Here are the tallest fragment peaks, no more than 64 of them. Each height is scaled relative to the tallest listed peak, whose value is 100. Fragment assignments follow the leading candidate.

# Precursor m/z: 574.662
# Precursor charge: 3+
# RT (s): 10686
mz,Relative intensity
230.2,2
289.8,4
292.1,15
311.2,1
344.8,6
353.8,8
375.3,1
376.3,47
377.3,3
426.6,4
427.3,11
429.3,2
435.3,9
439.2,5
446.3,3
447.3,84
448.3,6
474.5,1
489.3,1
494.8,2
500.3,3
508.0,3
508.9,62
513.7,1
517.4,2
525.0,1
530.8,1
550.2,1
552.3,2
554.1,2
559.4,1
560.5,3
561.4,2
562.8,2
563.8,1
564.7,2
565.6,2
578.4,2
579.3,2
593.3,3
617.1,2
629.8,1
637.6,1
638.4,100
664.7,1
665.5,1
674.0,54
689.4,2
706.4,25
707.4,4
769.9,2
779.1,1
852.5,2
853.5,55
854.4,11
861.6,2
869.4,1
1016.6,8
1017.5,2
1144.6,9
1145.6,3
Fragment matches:
ion	m/z
y3++	289.8
y1+	376.3
y1+ iso1	377.3
b5++	427.3
y2-H2O+	429.3
y5++	435.3
y2+	447.3
y2+ iso1	448.3
y6++ or b6++	508.9
b3+	593.3
b8++	638.4
b9++	674.0
y4+ or b4+	706.4
b5+	853.5
b5+ iso1	854.4
y5+	869.4
y6+ or b6+	1016.6
b7+	1144.6
b7+ iso1	1145.6
Rank 1: (tmt)-YTVLFYQMAK(tmt), high, 99%
PTMs: a TMT 6/10/11-plex tag on the N-terminus and a TMT 6/10/11-plex tag on K10; Calculated mass: 1720.9628 Da; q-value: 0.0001; Source protein: Zinc finger MYM-type protein 4 (ZMYM4, Q5VZL5); Protein positions: 806-815; Species: Homo sapiens; Measured neutral mass: 1720.964 Da; Order not fixed by the main ion series: Y1-V3, L4-F5, Y6-Q7

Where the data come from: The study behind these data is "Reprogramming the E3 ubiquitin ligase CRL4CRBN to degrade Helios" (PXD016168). Sampled organism(s): Homo sapiens. Experimental condition: run type: fraction series; strain: Jurkat; material: cells; health: T-cell acute lymphoblastic leukemia cell line; time: 4 hours; tmt channels: vehicle (DMSO) x3, ALV1 1 µM, ALV2 1 µM; fraction: 6. The sample was digested using trypsin. Acquisition details: instrument Orbitrap Fusion Lumos, fragmentation CID. Fragment tolerance: 0.5 m/z.